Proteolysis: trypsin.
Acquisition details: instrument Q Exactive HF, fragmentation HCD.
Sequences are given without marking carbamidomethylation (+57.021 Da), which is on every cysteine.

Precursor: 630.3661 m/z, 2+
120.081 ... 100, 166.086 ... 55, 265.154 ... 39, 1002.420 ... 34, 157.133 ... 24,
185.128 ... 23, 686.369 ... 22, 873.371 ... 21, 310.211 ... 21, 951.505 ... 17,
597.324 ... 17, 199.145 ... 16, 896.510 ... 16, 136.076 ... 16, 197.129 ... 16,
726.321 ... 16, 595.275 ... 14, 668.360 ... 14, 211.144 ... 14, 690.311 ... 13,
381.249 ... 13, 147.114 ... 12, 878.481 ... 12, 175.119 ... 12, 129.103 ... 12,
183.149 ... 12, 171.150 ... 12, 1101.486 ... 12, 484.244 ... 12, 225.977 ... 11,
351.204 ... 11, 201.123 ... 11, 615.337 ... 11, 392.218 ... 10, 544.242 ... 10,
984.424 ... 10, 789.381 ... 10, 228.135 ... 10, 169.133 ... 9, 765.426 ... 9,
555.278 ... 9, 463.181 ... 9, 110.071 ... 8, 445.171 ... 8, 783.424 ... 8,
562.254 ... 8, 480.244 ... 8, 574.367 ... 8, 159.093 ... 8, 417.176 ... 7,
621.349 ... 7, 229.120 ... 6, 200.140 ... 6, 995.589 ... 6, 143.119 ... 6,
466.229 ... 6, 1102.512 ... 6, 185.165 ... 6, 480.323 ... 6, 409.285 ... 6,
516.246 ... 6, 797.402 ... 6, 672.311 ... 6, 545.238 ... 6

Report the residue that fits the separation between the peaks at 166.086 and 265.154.
That is a gap of 99.068, so it matches valine (V) (residue mass 99.068).

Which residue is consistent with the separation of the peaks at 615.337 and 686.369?
Observed difference: 71.032. Matching residue: alanine (A). Residue mass: 71.037.

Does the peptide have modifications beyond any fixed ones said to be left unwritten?
The answer is no.

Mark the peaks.
166.086: y1 +F | 265.154: y2 +V | 574.367: y5 +PIV | 185.128: b2 +AL | 615.337: b6 | 686.369: b7 +A | 783.424: b8 +P | 896.510: b9 +I | 484.244: b5-H2O | 597.324: b6-H2O | 668.360: b7-H2O | 157.133: a2 | 171.150: VV-CO internal | 183.149: PI-CO internal | 199.145: VV internal | 211.144: PI internal | 310.211: PIV internal | 381.249: APIV internal | 120.081: F immonium

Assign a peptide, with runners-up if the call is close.
1. ALESTIAPIVVF	0.99

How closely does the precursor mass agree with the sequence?
The mass error is +0.3 ppm, as the calculated m/z is 630.3659.

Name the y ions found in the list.
y1, y2 and y5.